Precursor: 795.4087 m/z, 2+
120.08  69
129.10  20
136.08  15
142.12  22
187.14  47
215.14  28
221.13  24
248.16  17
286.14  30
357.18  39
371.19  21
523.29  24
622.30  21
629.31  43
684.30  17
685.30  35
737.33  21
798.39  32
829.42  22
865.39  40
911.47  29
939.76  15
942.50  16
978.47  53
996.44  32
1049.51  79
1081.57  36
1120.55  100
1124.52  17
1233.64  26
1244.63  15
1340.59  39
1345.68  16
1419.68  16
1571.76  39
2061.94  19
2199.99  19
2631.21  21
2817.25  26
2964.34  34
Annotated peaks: 622.30 [y4], 737.33 [y5 +D], 865.39 [y6 +Q], 978.47 [y7 +L], 1049.51 [y8 +A], 1120.55 [y9 +A], 1233.64 [y10 +L], 1419.68 [y12 +DA], 286.14 [b3 +AVD], 357.18 [b4 +A], 523.29 [b6-H2O], 371.19 [internal DALA], 120.08 [immonium F], 136.08 [immonium Y]
Call: AVDALAALQDFYHR (99%)
Chemical formula: C72H108N20O21; Error: +1.9 ppm; Bond coverage: 9 of 13; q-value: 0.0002; Precursor neutral mass: 1588.803 Da; Order not shown by the fragments: A1-V2, F11-R14

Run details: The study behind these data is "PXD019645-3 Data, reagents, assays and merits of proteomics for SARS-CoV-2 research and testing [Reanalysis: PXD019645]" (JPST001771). The sample: material: cells. Peptides were generated by digestion with trypsin. The data come from Orbitrap Fusion Lumos.